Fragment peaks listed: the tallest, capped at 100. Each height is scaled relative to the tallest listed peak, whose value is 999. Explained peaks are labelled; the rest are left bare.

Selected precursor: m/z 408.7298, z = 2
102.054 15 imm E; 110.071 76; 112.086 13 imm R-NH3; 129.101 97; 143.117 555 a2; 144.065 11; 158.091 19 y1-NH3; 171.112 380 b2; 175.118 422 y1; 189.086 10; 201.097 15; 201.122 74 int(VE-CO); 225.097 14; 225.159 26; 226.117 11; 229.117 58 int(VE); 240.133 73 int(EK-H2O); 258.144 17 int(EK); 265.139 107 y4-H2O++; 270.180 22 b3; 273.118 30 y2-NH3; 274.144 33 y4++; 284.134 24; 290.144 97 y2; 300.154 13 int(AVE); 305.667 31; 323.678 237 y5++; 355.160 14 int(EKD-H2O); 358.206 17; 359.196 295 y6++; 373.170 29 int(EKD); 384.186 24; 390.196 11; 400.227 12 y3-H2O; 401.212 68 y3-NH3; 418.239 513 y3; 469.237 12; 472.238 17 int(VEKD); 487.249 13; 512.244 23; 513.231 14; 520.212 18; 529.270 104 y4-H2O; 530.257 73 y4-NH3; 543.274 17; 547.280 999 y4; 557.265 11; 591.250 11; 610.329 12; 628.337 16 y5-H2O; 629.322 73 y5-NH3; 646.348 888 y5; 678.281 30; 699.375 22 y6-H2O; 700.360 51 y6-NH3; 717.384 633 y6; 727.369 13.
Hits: {"VAVEKDR": "99%"}
Modified residues: none | Monoisotopic mass: 815.4501 Da | Error: -6.2 ppm | Intensity explained: 92% | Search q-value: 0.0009 | Neutral mass: 815.445 Da | Residues the ladder does not order: none

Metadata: Proteolytic enzyme: trypsin. The fragmentation method was HCD, and the measurements were made on Orbitrap Fusion Lumos.